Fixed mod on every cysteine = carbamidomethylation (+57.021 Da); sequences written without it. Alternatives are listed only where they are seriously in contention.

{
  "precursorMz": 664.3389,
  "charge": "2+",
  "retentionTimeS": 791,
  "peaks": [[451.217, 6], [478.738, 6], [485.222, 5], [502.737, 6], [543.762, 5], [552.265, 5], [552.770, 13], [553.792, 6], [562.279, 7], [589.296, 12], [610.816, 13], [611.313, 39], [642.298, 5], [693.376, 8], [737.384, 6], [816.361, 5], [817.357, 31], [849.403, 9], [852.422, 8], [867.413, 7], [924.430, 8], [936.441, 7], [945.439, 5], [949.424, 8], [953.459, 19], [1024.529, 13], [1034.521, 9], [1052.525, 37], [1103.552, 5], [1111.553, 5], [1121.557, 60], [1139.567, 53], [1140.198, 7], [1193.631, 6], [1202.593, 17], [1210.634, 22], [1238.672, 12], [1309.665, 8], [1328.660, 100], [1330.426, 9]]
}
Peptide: GKPAGPQTDTVSVA, likely
Fragment ions:
b8: 737.384
b9 +D: 852.422
b10 +T: 953.459
b11 +V: 1052.525
b12 +S: 1139.567
b10-NH3: 936.441
b11-H2O: 1034.521
b12-H2O: 1121.557
b13-H2O^2+: 610.816
b13-NH3^2+: 611.313
a11: 1024.529
int. PQTDTV: 642.298

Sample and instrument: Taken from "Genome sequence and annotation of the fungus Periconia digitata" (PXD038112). Sample from Periconia digitata. Digestion was done with trypsin. These spectra were measured on timsTOF Pro.